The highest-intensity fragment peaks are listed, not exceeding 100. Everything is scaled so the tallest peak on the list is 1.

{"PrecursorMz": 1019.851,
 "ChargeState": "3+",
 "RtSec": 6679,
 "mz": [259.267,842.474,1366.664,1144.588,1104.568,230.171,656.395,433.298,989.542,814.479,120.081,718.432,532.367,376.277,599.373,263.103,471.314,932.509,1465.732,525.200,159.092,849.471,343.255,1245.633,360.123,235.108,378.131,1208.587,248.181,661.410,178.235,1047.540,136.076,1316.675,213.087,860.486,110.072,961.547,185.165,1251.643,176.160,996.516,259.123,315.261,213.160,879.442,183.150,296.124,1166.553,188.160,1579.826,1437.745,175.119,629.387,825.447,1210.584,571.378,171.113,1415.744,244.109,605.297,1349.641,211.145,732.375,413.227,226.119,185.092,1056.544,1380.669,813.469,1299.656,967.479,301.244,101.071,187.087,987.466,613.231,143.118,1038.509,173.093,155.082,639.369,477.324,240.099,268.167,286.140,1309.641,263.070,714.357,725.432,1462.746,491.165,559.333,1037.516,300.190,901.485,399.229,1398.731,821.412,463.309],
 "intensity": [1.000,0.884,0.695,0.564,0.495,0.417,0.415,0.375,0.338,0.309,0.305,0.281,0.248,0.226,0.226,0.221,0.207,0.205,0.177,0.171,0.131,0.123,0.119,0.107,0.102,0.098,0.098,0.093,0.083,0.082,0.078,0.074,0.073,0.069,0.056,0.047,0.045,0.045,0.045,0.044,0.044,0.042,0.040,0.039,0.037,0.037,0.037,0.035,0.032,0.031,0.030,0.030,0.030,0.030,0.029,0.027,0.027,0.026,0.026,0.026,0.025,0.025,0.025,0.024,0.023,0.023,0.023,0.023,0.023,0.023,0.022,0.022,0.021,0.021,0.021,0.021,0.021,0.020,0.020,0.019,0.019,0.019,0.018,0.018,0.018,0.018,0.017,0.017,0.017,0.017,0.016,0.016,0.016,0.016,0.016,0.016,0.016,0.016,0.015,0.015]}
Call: (tmt)-IQQGWFDFDVIVATPDM(ox)MGEVGK(tmt)
How sure: near certain
Mods: a TMT 6/10/11-plex tag on the N-terminus, oxidation on M17 and a TMT 6/10/11-plex tag on K23 | Calculated monoisotopic mass: 3056.5393 Da | Matched intensity: 79% | Bonds covered: 20 of 22 | From protein: Large ribosomal subunit protein uL1 (rplA, Q06797) | Location: 104-126 | Organism: Bacillus subtilis
Annotated peaks: 101.071 immonium Q, 120.081 immonium F, 143.118 internal VA-CO, 155.082 internal AT-H2O, 159.092 immonium W, 171.113 internal VA, 173.093 internal AT, 185.092 internal PD-CO, 185.165 internal VI-CO, 213.087 internal PD, 213.160 internal VI, 230.171 whole tag, 235.108 internal FD-CO, 244.109 internal GW, 263.070 internal DM(ox), 263.103 internal FD, 286.140 internal GEV, 315.261 a1+, 343.255 b1+, 360.123 internal PDM(ox), 376.277 y1+, 378.131 internal DFD, 433.298 y2+, 471.314 b2+, 491.165 internal PDM(ox)M, 525.200 internal FDFD, 532.367 y3+, 571.378 a3+, 599.373 b3+, 639.369 b4-NH3+, 656.395 b4+, 661.410 y4+, 718.432 y5+, 814.479 a5+, 825.447 b5-NH3+, 842.474 b5+, 849.471 y6+, 932.509 y7-CH4SO+, 961.547 a6+, 989.542 b6+, 996.516 y7+, 1047.540 y8-CH4SO+, 1104.568 b7+, 1144.588 y9-CH4SO+, 1208.587 y9+, 1245.633 y10-CH4SO+, 1251.643 b8+, 1309.641 y10+, 1316.675 y11-CH4SO+, 1349.641 b9-NH3+, 1366.664 b9+, 1380.669 y11+, 1415.744 y12-CH4SO+, 1437.745 a10+, 1465.732 b10+

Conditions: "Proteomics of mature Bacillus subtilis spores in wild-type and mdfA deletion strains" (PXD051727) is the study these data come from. The sample was sourced from Bacillus subtilis PY79. Recorded for this sample: strain: PY79; material: mature spores; extract: high pH reversed-phase peptide fraction; fraction: 5. Protease used: trypsin. Measurements were performed with Orbitrap Fusion as the instrument.